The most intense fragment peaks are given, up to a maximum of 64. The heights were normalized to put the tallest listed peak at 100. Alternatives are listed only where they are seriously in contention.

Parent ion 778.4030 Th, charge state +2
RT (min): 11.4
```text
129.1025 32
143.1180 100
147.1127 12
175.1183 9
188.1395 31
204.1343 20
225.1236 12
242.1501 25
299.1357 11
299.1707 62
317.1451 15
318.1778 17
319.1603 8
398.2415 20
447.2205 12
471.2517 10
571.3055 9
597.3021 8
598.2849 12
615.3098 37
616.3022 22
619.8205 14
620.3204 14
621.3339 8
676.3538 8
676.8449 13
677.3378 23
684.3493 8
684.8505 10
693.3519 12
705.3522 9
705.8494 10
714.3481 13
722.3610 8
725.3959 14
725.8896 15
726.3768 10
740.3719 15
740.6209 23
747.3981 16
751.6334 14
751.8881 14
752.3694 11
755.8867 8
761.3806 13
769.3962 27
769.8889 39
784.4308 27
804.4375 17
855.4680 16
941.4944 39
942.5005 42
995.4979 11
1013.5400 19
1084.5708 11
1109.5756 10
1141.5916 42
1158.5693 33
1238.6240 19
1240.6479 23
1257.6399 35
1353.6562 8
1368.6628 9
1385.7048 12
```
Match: [Carbamidomethyl]-IQVYSRHPAENGK
Assignment confidence: good
Formula: C67H106N22O21; Mass error: +0.7 ppm; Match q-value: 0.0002; From protein: Beta-2-microglobulin (B2M, P61769)
Marked peaks:
147.1127 y1+
204.1343 y2+
318.1778 y3+
447.2205 y4+
615.3098 y6+
752.3694 y7+
995.4979 y9+
1158.5693 y10+
1257.6399 y11+
1385.7048 y12+
693.3519 y12++
299.1707 b2+
398.2415 b3+
804.4375 b6+
941.4944 b7+
471.2517 b7++
1109.5756 b9+
1238.6240 b10+
619.8205 b10++
676.8449 b11++
705.3522 b12++
129.1025 y1-H2O+
597.3021 y6-H2O+
598.2849 y6-NH3+
620.3204 y11-H2O++
1368.6628 y12-NH3+
684.3493 y12-H2O++
143.1180 a1+
769.3962 precursor-H2O++
769.8889 precursor-NH3++
684.8505 y12-H2O++ isotope
705.8494 b12++ isotope
942.5005 b7+ isotope

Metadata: The analysed material came from Homo sapiens. Experimental condition: strain: LN308 glioblastoma cell line; material: conditioned medium (secretome); medium: serum-free DMEM; extract: ethanol-precipitated proteins, tryptic digest. The enzyme used for digestion was trypsin. Peptides were fragmented with HCD and the spectra were recorded on Q Exactive.